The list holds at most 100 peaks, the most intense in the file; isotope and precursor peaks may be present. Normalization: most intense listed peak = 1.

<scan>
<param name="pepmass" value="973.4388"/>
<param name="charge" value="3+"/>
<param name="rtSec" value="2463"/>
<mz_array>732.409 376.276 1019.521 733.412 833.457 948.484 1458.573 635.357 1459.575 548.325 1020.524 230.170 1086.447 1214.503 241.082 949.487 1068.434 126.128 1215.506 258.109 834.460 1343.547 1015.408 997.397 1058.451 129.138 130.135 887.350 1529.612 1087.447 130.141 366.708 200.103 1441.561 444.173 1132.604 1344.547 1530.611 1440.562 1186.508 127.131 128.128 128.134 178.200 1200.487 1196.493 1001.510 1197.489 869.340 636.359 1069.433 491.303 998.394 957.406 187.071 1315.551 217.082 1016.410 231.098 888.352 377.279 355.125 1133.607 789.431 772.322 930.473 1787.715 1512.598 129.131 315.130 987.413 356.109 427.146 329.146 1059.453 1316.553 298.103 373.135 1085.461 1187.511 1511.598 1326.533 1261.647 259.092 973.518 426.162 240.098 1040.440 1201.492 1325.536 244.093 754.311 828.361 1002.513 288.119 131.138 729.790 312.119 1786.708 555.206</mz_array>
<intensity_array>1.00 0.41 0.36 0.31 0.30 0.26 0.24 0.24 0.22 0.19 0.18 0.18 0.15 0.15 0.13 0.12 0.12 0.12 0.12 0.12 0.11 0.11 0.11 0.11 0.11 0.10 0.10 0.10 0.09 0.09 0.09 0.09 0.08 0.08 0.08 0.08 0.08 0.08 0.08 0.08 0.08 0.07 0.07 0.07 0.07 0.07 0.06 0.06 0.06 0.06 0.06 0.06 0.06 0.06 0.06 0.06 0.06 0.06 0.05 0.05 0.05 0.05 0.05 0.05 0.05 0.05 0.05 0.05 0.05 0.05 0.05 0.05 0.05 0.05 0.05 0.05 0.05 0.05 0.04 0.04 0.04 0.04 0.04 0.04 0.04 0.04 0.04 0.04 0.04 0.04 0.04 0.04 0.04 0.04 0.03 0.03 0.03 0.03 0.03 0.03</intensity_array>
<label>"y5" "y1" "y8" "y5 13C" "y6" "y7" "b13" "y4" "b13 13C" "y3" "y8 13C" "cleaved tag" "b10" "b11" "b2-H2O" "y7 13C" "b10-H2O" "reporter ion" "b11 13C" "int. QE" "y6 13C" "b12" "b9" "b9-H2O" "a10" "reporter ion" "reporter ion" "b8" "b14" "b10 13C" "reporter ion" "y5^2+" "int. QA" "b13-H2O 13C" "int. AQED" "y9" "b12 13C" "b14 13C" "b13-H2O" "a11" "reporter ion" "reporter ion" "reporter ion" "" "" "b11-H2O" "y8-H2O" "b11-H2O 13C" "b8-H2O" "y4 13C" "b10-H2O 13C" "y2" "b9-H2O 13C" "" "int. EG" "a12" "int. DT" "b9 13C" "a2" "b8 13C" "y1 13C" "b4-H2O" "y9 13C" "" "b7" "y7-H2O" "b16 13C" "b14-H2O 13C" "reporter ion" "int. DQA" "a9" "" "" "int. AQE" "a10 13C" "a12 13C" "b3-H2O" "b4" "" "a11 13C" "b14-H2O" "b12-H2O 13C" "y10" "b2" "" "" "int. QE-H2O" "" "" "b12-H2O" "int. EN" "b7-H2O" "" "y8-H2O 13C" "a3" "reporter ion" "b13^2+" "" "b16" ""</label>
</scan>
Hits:
  EEGGENRDQAQEDAQEIADTPSGDK(tmt) (0.99)
Modified residues: a TMT 6/10/11-plex tag on K25
Calculated monoisotopic mass: 2917.3012 Da
Error: -2.3 ppm
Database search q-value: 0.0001
Taxon: Mus musculus

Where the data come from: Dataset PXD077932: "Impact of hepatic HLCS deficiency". The sample analysed here came from Mus musculus. Recorded for this sample: run type: fraction series; material: liver; genotype: Hlcs floxed; time: 24 h fasted; tmt mix: eGFP-injected control and iCre-injected Hlcs liver knockout; fraction: 9. Peptides were generated by digestion with trypsin. Acquired on Orbitrap Fusion Lumos with HCD.